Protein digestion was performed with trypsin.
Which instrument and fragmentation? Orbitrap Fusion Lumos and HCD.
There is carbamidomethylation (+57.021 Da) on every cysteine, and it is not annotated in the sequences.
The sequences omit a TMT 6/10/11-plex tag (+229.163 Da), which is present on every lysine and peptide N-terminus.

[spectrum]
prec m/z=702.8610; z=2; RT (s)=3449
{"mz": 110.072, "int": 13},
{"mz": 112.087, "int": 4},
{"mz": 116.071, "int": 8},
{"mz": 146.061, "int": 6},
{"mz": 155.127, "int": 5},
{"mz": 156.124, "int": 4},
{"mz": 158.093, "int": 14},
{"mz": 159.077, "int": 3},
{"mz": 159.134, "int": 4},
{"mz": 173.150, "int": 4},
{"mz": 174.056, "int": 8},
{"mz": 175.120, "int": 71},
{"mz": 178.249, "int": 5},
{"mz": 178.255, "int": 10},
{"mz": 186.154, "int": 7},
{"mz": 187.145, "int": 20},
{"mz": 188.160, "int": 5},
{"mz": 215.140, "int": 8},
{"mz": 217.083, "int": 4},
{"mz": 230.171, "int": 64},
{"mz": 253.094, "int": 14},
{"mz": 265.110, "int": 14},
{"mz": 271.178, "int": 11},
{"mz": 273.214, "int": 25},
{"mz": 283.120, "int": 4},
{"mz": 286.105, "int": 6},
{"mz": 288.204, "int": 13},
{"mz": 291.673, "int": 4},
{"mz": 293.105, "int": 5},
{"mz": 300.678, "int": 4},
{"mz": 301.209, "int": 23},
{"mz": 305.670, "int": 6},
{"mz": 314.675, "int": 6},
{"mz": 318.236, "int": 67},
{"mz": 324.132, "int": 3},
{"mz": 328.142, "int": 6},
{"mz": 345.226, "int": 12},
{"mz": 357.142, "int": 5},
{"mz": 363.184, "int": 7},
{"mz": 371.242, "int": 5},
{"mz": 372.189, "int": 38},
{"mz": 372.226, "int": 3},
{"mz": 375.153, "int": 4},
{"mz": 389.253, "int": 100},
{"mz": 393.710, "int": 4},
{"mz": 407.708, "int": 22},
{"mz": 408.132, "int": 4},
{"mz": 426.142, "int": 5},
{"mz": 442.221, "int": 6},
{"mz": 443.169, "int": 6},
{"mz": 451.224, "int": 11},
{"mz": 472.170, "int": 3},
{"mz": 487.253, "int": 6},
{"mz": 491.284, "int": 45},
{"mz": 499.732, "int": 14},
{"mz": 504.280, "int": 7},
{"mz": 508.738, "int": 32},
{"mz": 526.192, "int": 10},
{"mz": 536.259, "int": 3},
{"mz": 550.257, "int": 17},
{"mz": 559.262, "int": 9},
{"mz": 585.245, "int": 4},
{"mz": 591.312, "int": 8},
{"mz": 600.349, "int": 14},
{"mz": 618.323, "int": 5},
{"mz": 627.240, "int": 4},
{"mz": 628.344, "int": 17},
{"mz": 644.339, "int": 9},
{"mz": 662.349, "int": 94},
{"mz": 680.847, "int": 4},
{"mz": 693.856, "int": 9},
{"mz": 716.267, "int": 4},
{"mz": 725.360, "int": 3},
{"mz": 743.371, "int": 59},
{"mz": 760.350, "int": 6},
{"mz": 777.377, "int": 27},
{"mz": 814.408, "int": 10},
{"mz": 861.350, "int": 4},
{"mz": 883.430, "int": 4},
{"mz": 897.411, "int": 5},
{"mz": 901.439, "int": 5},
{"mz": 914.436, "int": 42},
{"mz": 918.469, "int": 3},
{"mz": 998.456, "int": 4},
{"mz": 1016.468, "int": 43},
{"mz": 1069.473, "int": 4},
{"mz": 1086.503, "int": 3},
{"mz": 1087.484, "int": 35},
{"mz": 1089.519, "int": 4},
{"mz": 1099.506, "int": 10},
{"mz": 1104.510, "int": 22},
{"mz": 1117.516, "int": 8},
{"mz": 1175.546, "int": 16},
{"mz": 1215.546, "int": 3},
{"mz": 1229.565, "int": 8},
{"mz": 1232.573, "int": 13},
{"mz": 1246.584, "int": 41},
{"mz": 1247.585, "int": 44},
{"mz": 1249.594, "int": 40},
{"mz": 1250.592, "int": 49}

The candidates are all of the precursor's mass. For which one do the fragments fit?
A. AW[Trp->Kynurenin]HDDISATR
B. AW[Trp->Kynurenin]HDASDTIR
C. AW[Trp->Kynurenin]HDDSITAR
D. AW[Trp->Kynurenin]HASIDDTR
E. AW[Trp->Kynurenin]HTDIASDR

B, namely AW[Trp->Kynurenin]HDASDTIR. Ion matches (b and y): 9 for A, 21 for B, 9 for C, 8 for D and 7 for E.

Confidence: probable
Peak identities:
- Imm-H, 110.072
- Imm-R-NH3, 112.087
- y_1-NH3, 158.093
- internal AS, 159.077
- y_1, 175.120
- internal TI-CO, 187.145
- internal TI, 215.140
- internal DT, 217.083
- tag ion, 230.171
- internal HD, 253.094
- y_2-NH3, 271.178
- a_1, 273.214
- y_2, 288.204
- b_1, 301.209
- internal HDA, 324.132
- internal W[Trp->Kynurenin]H, 328.142
- y_3-H2O, 371.242
- y_3-NH3, 372.226
- internal ASDT, 375.153
- y_3, 389.253
- b_5++, 407.708
- b_6-H2O++, 442.221
- internal W[Trp->Kynurenin]HD, 443.169
- b_6++, 451.224
- y_4-NH3, 487.253
- b_2, 491.284
- b_7-H2O++, 499.732
- y_4, 504.280
- b_7++, 508.738
- b_8-H2O++, 550.257
- b_8++, 559.262
- y_5, 591.312
- a_3, 600.349
- b_3, 628.344
- y_6-H2O, 644.339
- y_6, 662.349
- precursor-H2O++, 693.856
- b_4-H2O, 725.360
- b_4, 743.371
- y_7-NH3, 760.350
- y_7, 777.377
- b_5, 814.408
- b_6-H2O, 883.430
- y_8-NH3, 897.411
- b_6, 901.439
- y_8, 914.436
- b_7-H2O, 998.456
- b_7, 1016.468
- y_9-H2O, 1086.503
- y_9-NH3, 1087.484
- a_8, 1089.519
- b_8-H2O, 1099.506
- y_9, 1104.510
- b_8, 1117.516